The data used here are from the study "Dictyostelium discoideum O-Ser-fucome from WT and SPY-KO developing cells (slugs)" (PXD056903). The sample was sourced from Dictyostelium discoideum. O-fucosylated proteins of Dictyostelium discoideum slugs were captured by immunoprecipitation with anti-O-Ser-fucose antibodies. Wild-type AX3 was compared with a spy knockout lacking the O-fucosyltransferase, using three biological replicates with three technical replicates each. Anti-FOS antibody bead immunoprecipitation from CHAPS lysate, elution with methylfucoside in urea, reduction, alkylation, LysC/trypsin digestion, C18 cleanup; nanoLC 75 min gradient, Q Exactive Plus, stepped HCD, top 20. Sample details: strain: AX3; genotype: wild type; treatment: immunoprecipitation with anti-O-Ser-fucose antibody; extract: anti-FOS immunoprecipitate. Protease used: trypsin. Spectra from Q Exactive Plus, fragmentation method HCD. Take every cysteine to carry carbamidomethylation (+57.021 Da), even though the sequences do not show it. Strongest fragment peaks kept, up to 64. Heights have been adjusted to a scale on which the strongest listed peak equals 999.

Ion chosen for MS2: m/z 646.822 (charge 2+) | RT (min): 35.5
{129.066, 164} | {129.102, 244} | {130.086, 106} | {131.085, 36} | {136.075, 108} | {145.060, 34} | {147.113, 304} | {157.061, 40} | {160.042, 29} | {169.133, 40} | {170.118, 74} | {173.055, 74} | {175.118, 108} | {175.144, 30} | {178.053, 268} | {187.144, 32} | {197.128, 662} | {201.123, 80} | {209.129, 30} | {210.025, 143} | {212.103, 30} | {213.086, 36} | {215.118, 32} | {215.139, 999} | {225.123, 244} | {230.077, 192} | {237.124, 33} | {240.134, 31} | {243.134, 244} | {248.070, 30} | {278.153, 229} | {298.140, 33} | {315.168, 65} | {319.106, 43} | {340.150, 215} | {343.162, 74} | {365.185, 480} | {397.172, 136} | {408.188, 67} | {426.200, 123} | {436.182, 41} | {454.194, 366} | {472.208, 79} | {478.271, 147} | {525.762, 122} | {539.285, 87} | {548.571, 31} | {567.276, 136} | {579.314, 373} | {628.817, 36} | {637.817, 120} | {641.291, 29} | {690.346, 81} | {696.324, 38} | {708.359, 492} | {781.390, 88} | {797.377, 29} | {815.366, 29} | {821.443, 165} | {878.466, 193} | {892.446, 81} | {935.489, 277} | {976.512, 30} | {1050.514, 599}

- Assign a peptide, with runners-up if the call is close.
  EIDGGLETLSMK - almost certain, 99%

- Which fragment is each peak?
  y1-H2O 129.10, y1-NH3 130.09, int. DG-CO 145.06, y1 147.11, int. DG 173.06, int. LS 201.12, a2 215.14, b2-H2O 225.12, int. DGG 230.08, b2 243.13, y2 278.15, b3-H2O 340.15, int. IDGG 343.16, y3 365.19, b4-H2O 397.17, b5-H2O 454.19, b5 472.21, y4 478.27, y10(2+) 525.76, b6-H2O 567.28, y5 579.31, p-H2O(2+) 637.82, y6-H2O 690.35, b7-H2O 696.32, y6 708.36, y7 821.44, y8 878.47, y9 935.49, y10 1050.51

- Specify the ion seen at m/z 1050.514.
  What appears at m/z 1050.514 is y10, namely the last 10 residues (DGGLETLSMK), charge 1+.

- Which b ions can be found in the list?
  b2 and b5.

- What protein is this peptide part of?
  Electron transfer flavoprotein subunit beta (etfb, Q54YZ4), residues 160 to 171.